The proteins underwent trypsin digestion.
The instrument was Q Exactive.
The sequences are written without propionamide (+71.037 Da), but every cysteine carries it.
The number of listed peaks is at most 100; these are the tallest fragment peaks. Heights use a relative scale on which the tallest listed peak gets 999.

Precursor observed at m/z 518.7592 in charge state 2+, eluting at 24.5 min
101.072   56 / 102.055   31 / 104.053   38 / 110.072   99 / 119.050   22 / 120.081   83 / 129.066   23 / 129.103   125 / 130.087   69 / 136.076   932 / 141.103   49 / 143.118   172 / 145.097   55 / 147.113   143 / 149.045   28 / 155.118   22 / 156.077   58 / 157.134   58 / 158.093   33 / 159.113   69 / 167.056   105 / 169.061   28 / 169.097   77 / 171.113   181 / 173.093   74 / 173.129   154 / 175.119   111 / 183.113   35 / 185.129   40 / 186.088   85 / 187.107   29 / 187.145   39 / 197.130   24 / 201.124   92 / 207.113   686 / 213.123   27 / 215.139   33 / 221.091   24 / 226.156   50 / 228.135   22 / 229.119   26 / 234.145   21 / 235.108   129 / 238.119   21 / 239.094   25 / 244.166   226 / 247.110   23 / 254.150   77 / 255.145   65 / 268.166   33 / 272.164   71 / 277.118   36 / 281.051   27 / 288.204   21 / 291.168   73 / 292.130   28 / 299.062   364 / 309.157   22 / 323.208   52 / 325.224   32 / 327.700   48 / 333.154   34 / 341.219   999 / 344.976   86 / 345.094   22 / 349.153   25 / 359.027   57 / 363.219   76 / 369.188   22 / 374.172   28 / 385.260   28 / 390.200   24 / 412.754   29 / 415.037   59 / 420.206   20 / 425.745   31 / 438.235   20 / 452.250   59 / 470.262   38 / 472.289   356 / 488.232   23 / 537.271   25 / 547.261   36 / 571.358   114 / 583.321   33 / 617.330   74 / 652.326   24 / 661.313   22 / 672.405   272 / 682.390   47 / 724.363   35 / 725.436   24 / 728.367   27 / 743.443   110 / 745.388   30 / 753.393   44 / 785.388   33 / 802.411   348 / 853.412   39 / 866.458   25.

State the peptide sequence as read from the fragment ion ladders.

The precursor is at m/z 518.7592, its charge is 2+, and its neutral mass is 1035.504 Da.

y ladder from the C-terminus, baseline water + proton = 19.018:
y1 147.113: +128.095 = K
y2 244.166: +97.053 = P
y3 341.219: +97.053 = P
y4 470.262: +129.043 = E
y5 617.330: +147.068 = F
y6 745.388: +128.058 = Q
y7 802.411: +57.023 = G
What is left from the last y ion to MH+: 234.10 = maybe A + Y, or F + S, or H + P; order not shown

Series: b; read from: N-terminus; start: a proton (1.007):
b2 235.108: +234.101 = maybe A + Y, or F + S, or H + P; order not shown
b3 292.130: +57.022 = G

Result: (234.101 Da)GQFEPPK, incomplete where a mass is shown.

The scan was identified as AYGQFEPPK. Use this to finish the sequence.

234.101 = AY (calculated 234.100)
Calculated mass 1035.503 Da; observed 1035.504 Da.

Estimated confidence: firm, 99%
Fragment ions:
ion	m/z
y1+	147.113
y2+	244.166
y3+	341.219
y4+	470.262
y5+	617.330
y6+	745.388
y7+	802.411
b2+	235.108
b3+	292.130
y1-H2O+	129.103
y1-NH3+	130.087
y2-H2O+	226.156
y3-H2O+	323.208
y4-H2O+	452.250
y6-NH3+	728.367
y7-NH3+	785.388
a2+	207.113
int GQ-CO	158.093
int GQ	186.088
int YG	221.091
int FE	277.118
int GQF	333.154
int YGQ	349.153
int FEP	374.172
imm. Q	101.072
imm. E	102.055
imm. F	120.081
imm. Y	136.076